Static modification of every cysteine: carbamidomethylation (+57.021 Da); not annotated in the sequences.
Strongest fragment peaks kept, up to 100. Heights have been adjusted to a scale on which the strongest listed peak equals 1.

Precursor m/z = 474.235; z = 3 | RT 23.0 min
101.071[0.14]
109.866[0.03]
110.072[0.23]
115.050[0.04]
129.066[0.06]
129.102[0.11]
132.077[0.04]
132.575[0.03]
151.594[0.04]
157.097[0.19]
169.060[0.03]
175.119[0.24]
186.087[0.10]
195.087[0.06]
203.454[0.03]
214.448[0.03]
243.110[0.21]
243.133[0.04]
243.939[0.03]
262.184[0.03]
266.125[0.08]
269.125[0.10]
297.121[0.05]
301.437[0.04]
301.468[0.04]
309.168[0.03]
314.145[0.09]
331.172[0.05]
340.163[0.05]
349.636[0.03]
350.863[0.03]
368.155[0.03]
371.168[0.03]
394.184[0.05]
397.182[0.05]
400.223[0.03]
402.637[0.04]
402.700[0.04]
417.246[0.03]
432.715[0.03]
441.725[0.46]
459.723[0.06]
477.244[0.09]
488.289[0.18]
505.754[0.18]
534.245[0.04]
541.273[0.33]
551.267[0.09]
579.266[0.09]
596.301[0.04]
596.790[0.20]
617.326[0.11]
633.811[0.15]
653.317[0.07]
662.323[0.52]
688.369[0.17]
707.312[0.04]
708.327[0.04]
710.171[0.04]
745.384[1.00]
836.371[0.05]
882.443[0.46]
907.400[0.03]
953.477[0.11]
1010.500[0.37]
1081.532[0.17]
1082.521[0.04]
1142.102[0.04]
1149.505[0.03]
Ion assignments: 175.119 (y1 +R), 417.246 (y3 +LE), 617.326 (y5 +EA), 309.168 (y5++), 688.369 (y6 +A), 745.384 (y7 +G), 882.443 (y8 +H), 441.725 (y8++), 953.477 (y9 +A), 477.244 (y9++), 1010.500 (y10 +G), 505.754 (y10++), 186.087 (b2 +QG), 314.145 (b3 +Q), 400.223 (y3-NH3), 432.715 (y8-H2O++), 169.060 (b2-NH3), 297.121 (b3-NH3), 101.071 (a1), 129.066 (int GA), 195.087 (int HG), 243.133 (int LE), 266.125 (int GAH), 340.163 (int GQPG), 110.072 (immonium H)
Ranked matches:
1. QGQPGAHGAEALER: confident
Formula: C58H93N21O21
Explained intensity: 54%
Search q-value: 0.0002
Precursor neutral mass: 1419.683 Da
Order not fixed by the main ion series: Q1-G2, E10-A11, L12-E13

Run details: The material is from Sus scrofa domesticus. The proteins were cleaved with trypsin. Measured on Q Exactive HF (HCD).